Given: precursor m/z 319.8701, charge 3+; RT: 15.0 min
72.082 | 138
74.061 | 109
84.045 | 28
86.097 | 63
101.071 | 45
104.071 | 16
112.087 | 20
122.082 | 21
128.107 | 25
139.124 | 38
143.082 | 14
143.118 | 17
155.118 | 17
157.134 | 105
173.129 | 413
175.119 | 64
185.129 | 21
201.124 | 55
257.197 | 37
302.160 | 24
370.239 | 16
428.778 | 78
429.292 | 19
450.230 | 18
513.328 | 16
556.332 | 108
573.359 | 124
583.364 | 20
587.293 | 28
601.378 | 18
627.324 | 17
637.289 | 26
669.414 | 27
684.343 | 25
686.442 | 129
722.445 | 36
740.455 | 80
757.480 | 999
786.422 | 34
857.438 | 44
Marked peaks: y1 at 175.119, y5 at 573.359, y6 at 686.442, y7 at 757.480, y8^2 at 428.778, b2 at 201.124, y5-NH3 at 556.332, y6-NH3 at 669.414, y7-NH3 at 740.455, a1 at 74.061, a2 at 173.129, int. AI-CO at 157.134, int. AI at 185.129, imm V at 72.082, imm L/I at 86.097, imm R-NH3 at 112.087
First choice: TVAIGGKRR 0.99
Mods: none | Elemental formula: C40H76N16O11 | Intensity explained: 81% | Backbone bonds with an ion: 5 of 8 | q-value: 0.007 | Protein match: TATA box-binding protein-associated factor RNA polymerase I subunit A (TAF1A, Q15573) | Residues: 39-47 | Order not fixed by the main ion series: G5-R8

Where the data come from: Sample species: Homo sapiens. Experimental condition: extract: MHC class I immunoprecipitated peptides. Digestion: none; peptides measured without protease treatment. The data come from orbitrap.